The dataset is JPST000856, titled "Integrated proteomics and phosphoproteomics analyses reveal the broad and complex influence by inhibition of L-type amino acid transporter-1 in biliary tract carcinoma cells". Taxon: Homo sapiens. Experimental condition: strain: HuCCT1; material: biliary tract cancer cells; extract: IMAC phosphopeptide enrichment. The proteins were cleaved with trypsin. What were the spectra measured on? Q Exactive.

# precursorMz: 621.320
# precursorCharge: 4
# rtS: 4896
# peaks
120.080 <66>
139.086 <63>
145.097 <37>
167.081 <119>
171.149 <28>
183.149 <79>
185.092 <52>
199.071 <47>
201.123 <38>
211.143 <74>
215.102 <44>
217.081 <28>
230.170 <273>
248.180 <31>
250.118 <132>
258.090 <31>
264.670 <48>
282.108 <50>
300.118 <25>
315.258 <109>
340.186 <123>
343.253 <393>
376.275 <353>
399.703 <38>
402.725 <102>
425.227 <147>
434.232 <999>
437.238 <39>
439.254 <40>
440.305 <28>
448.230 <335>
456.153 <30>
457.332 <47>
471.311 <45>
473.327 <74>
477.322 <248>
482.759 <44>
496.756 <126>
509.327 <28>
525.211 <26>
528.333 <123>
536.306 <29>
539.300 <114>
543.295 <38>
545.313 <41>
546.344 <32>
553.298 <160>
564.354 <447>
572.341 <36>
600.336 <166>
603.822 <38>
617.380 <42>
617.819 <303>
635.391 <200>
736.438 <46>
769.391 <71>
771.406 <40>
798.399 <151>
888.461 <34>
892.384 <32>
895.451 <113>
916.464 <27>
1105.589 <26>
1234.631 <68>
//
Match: [+229.1629]-IPC[+57.0215]ES[+79.9663]PPLEVVDTTASTK[+229.1629] (almost certain, 99%)
Formula: C99[13C]8H179N22[15N]2O38PS
Matched intensity: 42%
Bonds covered: 8 of 17
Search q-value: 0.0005
Identified fragments: 230.170 = tag ion | 315.258 = a1 | 340.186 = internal PLE | 343.253 = b1 | 376.275 = y1 | 437.238 = internal PPLE | 439.254 = internal PLEV | 440.305 = b2 | 477.322 = y2 | 536.306 = internal PPLEV | 546.344 = y3-H2O | 564.354 = y3 | 572.341 = a3 | 600.336 = b3 | 617.380 = y4-H2O | 635.391 = y4 | 736.438 = y5 | 798.399 = b5-H3PO4 | 895.451 = b6-H3PO4 | 1105.589 = b8-H3PO4 | 1234.631 = b9-H3PO4